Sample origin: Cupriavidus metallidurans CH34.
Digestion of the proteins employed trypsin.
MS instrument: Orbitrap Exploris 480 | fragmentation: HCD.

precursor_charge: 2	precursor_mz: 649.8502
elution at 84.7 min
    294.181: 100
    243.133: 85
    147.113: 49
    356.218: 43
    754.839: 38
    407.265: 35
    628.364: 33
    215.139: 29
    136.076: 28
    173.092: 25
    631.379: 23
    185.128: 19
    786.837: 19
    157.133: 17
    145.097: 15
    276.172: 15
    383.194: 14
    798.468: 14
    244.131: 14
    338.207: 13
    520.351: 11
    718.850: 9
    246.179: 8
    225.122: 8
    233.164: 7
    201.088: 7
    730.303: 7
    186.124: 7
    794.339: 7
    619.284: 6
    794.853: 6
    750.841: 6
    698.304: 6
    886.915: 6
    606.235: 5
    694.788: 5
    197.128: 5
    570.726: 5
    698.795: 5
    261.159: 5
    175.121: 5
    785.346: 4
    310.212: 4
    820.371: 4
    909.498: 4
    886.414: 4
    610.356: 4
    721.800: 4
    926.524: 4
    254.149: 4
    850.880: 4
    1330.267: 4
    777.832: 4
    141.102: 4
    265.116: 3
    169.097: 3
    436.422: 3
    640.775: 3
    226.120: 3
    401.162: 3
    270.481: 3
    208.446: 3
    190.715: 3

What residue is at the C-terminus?
Lysine, written K.

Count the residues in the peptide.
13 amino acid residues.

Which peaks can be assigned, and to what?
147.113 is y1 +K; 246.179 is y2 +V; 628.364 is y6; 798.468 is y8 +GL; 926.524 is y9 +Q; 173.092 is b2 +TA; 244.131 is b3 +A; 610.356 is y6-H2O; 909.498 is y9-NH3; 226.120 is b3-H2O; 145.097 is a2; 254.149 is int. PGV

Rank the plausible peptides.
TAAEQGLPGVEVK (99%)

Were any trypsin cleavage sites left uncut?
No, none.

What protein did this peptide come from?
Extra-cytoplasmic Solute Receptor (bug, Q1LS60), residues 239 to 251.

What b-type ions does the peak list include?
b2 and b3.